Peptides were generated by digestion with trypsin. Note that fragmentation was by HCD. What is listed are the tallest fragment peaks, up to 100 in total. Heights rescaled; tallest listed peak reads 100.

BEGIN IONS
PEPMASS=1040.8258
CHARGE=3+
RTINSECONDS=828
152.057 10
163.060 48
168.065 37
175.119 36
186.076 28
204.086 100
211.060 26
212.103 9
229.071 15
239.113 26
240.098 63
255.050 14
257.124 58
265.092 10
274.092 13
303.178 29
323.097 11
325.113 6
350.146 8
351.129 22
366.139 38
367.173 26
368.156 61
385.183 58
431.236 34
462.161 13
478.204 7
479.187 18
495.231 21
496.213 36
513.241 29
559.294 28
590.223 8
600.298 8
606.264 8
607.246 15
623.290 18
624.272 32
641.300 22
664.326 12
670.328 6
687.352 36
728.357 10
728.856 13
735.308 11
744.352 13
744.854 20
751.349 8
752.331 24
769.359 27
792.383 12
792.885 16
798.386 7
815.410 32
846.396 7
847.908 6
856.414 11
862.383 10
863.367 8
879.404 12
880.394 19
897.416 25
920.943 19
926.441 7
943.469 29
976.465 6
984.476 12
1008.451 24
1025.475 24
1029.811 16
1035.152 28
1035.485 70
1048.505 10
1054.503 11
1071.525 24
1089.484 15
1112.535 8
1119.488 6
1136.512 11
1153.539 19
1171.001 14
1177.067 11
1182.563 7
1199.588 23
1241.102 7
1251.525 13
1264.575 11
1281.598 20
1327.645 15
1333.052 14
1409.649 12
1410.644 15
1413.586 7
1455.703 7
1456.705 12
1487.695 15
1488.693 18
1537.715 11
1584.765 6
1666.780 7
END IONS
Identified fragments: 943.469 y8+, 1071.525 y9+ +Q, 1199.588 y10+ +Q, 600.298 y10++, 1327.645 y11+ +Q, 664.326 y11++, 1455.703 y12+ +Q, 728.357 y12++, 792.383 y13++ +Q, 856.414 y14++ +Q, 984.476 y16++ +QQ, 1048.505 y17++ +Q, 1112.535 y18++ +Q, 257.124 b2+ +QQ, 385.183 b3+ +Q, 513.241 b4+ +Q, 641.300 b5+ +Q, 769.359 b6+ +Q, 897.416 b7+ +Q, 1025.475 b8+ +Q, 1153.539 b9+ +Q, 1281.598 b10+ +Q, 1409.649 b11+ +Q, 1537.715 b12+ +Q, 1410.644 b22++, 1487.695 b24++ +PG, 926.441 y8-NH3+, 1054.503 y9-NH3+, 1182.563 y10-NH3+, 847.908 y14-NH3++, 239.113 b2-H2O+, 240.098 b2-NH3+, 367.173 b3-H2O+, 368.156 b3-NH3+, 495.231 b4-H2O+, 496.213 b4-NH3+, 623.290 b5-H2O+, 624.272 b5-NH3+, 751.349 b6-H2O+, 752.331 b6-NH3+, 879.404 b7-H2O+, 880.394 b7-NH3+, 1008.451 b8-NH3+, 1136.512 b9-NH3+, 1264.575 b10-NH3+, 1035.152 precursor-NH3+++, 728.856 y12++ isotope, 792.885 y13++ isotope, 1035.485 precursor-NH3+++ isotope, 1456.705 y12+ isotope
First choice: QQQQQQQQQQQQQQQQQHVTSW(diox)PGK (prob. 0.80)
Measured neutral mass: 3119.456 Da